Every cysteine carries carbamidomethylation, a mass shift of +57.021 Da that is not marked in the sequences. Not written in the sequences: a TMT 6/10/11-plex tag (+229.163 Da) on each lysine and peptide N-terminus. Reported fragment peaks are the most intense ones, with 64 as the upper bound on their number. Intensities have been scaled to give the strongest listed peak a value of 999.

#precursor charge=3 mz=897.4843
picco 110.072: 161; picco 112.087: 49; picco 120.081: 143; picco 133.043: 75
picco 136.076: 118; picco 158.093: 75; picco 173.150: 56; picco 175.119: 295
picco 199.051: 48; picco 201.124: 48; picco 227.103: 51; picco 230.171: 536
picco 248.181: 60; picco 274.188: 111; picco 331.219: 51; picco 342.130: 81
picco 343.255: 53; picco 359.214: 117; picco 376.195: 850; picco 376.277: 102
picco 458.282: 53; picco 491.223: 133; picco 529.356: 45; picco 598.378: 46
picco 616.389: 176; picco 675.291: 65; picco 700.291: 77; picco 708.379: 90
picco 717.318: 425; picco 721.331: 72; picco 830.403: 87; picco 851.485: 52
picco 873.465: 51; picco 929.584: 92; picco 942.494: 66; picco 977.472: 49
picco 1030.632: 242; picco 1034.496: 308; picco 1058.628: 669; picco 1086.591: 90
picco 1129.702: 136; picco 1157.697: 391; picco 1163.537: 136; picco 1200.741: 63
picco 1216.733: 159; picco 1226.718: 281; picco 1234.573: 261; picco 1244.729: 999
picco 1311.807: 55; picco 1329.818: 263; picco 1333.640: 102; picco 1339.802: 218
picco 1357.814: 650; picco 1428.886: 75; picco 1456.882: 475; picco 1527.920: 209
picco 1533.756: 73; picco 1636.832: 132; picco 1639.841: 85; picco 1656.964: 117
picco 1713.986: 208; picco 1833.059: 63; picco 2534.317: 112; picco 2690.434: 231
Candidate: EVKNEVSLVAEGFLPEDGSGR
ID confidence: confident
Modifications: only the fixed ones | Elemental formula: C112[13C]8H194N28[15N]2O39 | Monoisotopic mass: 2689.4329 Da | Explained intensity: 82% | Bond coverage: 16 of 20 | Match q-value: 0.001 | Protein match: Elongator complex protein 1 (ELP1, O95163) | Protein positions: 50-70 | Organism: Homo sapiens | Precursor neutral mass: 2689.431 Da
Assignments: 112.087 (Imm-R-NH3); 120.081 (Imm-F); 158.093 (y1-NH3); 175.119 (y1); 201.124 (int(SL)); 227.103 (int(PE)); 230.171 (intact tag); 331.219 (a1); 342.130 (int(PED)); 359.214 (b1); 376.195 (y4); 458.282 (b2); 491.223 (y5); 700.291 (y7-NH3); 717.318 (y7); 830.403 (y8); 929.584 (b4); 977.472 (y9); 1030.632 (a5); 1034.496 (y10); 1058.628 (b5); 1129.702 (a6); 1157.697 (b6); 1163.537 (y11); 1216.733 (a7); 1226.718 (b7-H2O); 1234.573 (y12); 1244.729 (b7); 1329.818 (a8); 1333.640 (y13); 1339.802 (b8-H2O); 1357.814 (b8); 1428.886 (a9); 1456.882 (b9); 1527.920 (b10); 1533.756 (y15); 1656.964 (b11); 1713.986 (b12); 2690.434 (parent)

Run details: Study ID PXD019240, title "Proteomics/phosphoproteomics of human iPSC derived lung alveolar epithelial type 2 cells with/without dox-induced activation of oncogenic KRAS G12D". The sample was taken from Homo sapiens. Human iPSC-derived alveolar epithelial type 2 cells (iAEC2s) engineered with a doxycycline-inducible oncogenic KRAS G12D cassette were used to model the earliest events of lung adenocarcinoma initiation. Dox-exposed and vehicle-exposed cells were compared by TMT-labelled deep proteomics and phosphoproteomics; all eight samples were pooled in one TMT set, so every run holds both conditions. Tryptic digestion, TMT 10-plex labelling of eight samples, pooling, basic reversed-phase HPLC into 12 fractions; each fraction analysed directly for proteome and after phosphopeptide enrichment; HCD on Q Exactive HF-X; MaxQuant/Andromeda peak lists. Sample conditions: strain: iPSC line with NKX2-1 GFP and SFTPC tdTomato reporters; material: iPSC-derived alveolar epithelial type 2 cells; genotype: doxycycline-inducible KRAS G12D in AAVS1; extract: whole proteome; tmt mix: doxycycline vs vehicle. Protein digestion was performed with trypsin. MS/MS acquired on Q Exactive HF-X. Note that fragments of known charge are reported as if singly charged.